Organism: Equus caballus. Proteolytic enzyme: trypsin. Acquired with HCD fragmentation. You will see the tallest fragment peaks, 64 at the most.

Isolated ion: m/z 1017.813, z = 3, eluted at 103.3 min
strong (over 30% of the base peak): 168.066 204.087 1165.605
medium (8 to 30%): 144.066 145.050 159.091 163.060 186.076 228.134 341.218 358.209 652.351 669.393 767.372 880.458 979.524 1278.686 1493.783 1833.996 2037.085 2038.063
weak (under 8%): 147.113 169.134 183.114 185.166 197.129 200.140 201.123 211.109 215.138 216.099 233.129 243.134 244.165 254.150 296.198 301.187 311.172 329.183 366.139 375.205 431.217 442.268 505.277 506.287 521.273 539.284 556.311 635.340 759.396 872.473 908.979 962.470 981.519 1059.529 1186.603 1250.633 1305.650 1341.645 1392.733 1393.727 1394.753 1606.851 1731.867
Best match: LN(+1216.42)ITNIWVLDFFGGPK picked at isotope +1
Confidence: very likely
Other contenders: none found
Modifications: an N-glycan of composition HexNAc2Hex5 on N2
Intensity explained: 82%
Organism: Equus caballus
Neutral mass: 3050.417 Da (M+1 peak)
Residues the ladder does not order: L1-N2
What each peak is:
* 144.066 = HexNAc fragment oxonium
* 147.113 = y1
* 159.091 = Imm-W
* 168.066 = HexNAc-2H2O oxonium
* 186.076 = HexNAc-H2O oxonium
* 197.129 = int. IT-H2O
* 200.140 = a2
* 204.087 = HexNAc oxonium
* 211.109 = b2-NH3
* 215.138 = int. IT
* 216.099 = int. TN
* 228.134 = b2
* 244.165 = y2
* 301.187 = y3
* 311.172 = int. NIT-H2O
* 329.183 = int. NIT
* 341.218 = b3
* 358.209 = y4
* 366.139 = HexHexNAc oxonium
* 442.268 = b4
* 505.277 = y5
* 539.284 = b5-NH3
* 556.311 = b5
* 652.351 = y6
* 669.393 = b6
* 767.372 = y7
* 880.458 = y8
* 979.524 = y9
* 1165.605 = y10
* 1278.686 = y11
* 1392.733 = y12
* 1393.727 = y12+i
* 1493.783 = y13
* 1606.851 = y14
* 1833.996 = Y0
* 2037.085 = Y1